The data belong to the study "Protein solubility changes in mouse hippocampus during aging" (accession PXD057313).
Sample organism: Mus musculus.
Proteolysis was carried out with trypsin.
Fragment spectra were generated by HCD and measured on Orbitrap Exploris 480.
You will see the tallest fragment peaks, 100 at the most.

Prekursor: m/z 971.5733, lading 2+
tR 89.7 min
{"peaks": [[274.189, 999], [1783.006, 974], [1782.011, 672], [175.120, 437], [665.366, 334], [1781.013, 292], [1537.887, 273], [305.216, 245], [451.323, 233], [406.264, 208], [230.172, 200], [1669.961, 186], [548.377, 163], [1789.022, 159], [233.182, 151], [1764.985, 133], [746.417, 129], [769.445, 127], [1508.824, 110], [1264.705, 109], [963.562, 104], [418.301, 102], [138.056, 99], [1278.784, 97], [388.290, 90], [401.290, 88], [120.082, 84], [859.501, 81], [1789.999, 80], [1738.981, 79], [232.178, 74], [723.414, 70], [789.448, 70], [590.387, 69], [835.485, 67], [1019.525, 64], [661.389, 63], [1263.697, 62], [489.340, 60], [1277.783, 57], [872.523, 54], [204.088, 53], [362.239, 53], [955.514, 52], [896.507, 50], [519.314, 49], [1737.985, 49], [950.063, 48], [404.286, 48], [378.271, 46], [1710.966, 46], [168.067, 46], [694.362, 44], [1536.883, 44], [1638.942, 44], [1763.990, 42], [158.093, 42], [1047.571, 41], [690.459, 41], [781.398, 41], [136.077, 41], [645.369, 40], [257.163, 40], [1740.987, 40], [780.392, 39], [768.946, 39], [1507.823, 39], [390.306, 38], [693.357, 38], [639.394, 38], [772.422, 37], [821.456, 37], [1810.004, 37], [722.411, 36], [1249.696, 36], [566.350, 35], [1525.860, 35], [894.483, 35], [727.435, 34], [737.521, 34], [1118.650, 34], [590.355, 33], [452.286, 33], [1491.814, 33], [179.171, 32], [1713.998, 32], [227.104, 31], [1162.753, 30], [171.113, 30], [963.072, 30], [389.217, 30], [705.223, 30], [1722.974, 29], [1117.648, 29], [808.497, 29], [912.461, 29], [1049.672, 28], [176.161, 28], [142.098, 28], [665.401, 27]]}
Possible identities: {"(tmtpro)-TPNK(tmtpro)IDLYDVR": "99%"}
Modified residues: a TMTpro tag on the N-terminus and a TMTpro tag on K4; Calculated monoisotopic mass: 1941.1181 Da; Error: +7.2 ppm; Backbone bonds with an ion: 7 of 10; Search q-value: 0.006; Protein match: Voltage-dependent calcium channel subunit alpha-2/delta-1 (Cacna2d1, O08532); Residues: 229-239; Neutral mass: 1941.132 Da
Interpreted peaks: y1 +R (175.120) | y2 +V (274.189) | y3 +D (389.217) | y5 +LY (665.366) | y6 +D (780.392) | y10 (1536.883) | y10^2 (768.946) | b1 +(tmtpro)-T (406.264) | b4 +PNK(tmtpro) (1049.672) | b5 +I (1162.753) | b6 +D (1277.783) | b6^2 (639.394) | y1-NH3 (158.093) | y2-NH3 (257.163) | a1 (378.271) | PNK(tmtpro)ID internal (872.523) | imm. Y (136.077) | whole tag (305.216)